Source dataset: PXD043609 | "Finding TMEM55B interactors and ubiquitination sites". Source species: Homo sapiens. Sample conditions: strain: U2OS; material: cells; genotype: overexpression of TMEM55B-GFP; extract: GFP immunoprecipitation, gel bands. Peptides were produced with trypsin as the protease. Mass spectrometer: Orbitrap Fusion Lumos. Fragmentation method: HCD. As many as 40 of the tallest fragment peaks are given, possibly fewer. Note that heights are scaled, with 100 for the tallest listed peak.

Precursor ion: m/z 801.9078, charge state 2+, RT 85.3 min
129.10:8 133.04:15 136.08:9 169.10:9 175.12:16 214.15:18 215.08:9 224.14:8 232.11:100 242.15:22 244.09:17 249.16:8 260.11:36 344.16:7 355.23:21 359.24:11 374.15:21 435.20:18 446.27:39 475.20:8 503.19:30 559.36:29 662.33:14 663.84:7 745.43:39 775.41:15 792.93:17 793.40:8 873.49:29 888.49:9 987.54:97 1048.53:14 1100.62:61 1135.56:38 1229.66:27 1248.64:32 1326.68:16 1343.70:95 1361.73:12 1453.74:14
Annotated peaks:
mz,ion
175.12,y1 +R
359.24,y3 +AL
446.27,y4 +S
559.36,y5 +L
745.43,y6 +W
873.49,y7 +Q
987.54,y8 +N
1100.62,y9 +L
1229.66,y10 +E
1343.70,y11 +N
260.11,b2 +C(+57.02)V
374.15,b3 +N
503.19,b4 +E
1326.68,y11-NH3
663.84,y11-NH3 2+
133.04,a1
232.11,a2
475.20,a4
244.09,int NE
ID: C(+57.02)VNELNQWLSALR
Probability: 99%
Chemical formula: C69H111N21O21S; Monoisotopic mass: 1601.7984 Da; Error: +1.6 ppm; Matched intensity: 69%; Cleavages seen: 10 of 12; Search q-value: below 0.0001; Precursor neutral mass: 1601.801 Da; Order taken from the database: C1-V2, A11-L12